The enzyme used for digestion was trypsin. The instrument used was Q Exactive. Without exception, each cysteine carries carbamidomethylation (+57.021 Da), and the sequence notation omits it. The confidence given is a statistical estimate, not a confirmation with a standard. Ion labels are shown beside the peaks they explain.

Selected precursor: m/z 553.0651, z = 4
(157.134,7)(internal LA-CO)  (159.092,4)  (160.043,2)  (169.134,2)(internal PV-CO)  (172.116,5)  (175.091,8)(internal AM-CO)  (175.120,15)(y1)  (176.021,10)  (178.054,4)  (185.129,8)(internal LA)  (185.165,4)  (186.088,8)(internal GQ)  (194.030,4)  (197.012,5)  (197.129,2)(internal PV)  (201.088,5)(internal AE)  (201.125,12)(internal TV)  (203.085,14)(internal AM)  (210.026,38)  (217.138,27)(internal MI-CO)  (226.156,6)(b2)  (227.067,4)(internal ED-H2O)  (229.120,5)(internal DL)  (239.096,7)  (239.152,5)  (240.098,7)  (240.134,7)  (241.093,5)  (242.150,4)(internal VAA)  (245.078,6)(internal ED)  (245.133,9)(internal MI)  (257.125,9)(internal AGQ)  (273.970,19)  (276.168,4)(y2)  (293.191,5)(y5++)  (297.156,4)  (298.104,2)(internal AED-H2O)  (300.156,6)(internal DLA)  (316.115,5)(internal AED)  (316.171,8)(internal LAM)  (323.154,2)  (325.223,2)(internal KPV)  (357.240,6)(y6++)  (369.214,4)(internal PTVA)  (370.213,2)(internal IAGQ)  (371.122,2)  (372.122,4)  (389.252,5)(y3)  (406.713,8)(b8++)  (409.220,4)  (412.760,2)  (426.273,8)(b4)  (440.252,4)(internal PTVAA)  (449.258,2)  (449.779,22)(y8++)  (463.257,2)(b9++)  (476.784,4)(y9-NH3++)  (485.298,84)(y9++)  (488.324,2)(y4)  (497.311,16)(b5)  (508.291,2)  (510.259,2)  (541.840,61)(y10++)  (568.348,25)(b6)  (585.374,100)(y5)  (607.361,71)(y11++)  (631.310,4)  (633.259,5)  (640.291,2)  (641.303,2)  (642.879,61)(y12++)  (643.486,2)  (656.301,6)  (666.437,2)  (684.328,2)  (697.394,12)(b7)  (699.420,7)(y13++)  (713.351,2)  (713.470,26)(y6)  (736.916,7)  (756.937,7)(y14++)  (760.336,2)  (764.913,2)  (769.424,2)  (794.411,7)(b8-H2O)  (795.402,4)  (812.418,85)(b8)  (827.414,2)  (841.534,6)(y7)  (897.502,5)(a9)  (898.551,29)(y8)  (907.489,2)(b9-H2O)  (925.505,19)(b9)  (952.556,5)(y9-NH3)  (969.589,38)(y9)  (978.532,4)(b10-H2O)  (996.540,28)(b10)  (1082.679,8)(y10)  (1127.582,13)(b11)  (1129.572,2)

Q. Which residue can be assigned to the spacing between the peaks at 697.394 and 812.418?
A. The residue mass of aspartate (D) is 115.027, which matches the gap of 115.024.

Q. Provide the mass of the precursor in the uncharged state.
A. Subtract 1.00728 from the m/z and multiply the result by 4: 2208.231 Da.

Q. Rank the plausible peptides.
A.
1) KPTVAAEDLAMIAGQKPVITR | 99%

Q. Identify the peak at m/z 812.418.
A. The peak at m/z 812.418 is the ion b8, which here means the first 8 residues (KPTVAAED), charge 1+.

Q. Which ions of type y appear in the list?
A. y1, y2, y3, y4, y5, y6, y7, y8, y9, y10, y11, y12, y13 and y14.